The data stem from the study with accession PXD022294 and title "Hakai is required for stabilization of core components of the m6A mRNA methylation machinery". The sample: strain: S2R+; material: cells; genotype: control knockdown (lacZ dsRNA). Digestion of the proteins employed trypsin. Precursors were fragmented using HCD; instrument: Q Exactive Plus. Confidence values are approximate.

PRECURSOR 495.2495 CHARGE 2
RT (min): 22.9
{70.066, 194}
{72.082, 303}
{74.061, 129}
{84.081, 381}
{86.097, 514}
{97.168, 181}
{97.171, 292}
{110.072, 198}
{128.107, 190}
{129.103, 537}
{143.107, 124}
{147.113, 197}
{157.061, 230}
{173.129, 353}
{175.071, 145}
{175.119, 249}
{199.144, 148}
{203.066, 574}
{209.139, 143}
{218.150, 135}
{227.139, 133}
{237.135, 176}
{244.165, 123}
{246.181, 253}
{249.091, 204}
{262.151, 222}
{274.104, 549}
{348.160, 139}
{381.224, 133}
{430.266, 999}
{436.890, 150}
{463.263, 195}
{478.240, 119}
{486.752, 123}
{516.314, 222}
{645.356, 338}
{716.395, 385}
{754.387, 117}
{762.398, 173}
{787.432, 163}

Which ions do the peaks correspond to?
147.113 y(1)
218.150 y(2)
516.314 y(5)
645.356 y(6)
716.395 y(7)
787.432 y(8)
203.066 b(2)
274.104 b(3)
129.103 y(1)-18
175.071 a(2)
72.082 V immonium
84.081 K-17 immonium

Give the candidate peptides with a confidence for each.
SDAAEAQVAK (almost certain)